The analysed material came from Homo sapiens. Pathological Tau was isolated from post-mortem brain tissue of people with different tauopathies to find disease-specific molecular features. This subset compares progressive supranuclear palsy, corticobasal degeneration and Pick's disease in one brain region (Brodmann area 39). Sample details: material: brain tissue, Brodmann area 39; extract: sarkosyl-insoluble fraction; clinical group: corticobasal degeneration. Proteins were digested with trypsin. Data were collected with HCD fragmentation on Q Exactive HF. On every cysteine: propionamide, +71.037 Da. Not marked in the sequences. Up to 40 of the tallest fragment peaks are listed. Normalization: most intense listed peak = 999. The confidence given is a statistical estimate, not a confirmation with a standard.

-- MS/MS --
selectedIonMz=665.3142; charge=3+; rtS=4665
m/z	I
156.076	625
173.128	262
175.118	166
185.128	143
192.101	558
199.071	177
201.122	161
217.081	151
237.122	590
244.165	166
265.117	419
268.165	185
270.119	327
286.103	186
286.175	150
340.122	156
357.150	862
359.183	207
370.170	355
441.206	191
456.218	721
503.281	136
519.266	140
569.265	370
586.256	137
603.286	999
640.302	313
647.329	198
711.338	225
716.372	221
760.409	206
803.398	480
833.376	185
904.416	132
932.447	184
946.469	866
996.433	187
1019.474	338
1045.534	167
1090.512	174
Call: YTPSGQAGAAASESLFVSNH [almost certain]
Modifications: none
Molecular formula: C86H128N24O31
Calculated monoisotopic mass: 1992.9177 Da
Precursor error: +1.5 ppm
Explained intensity: 63%
Backbone bonds with an ion: 12 of 19
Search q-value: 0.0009
Precursor neutral mass: 1992.921 Da
Matched peaks:
* 603.29 = y5
* 357.15 = y3
* 456.22 = y4
* 156.08 = y1
* 237.12 = a2
* 803.40 = y7
* 265.12 = b2
* 370.17 = int(PSGQ)
* 1019.47 = y9
* 270.12 = y2
* 173.13 = int(SL-CO)
* 716.37 = y6
* 441.21 = int(PSGQA)
* 833.38 = b9
* 932.45 = y8
* 199.07 = int(SE-H2O)
* 1090.51 = y10
* 201.12 = int(SL)
* 340.12 = y3-NH3
* 217.08 = int(SE)
* 586.26 = y5-NH3
* 904.42 = b10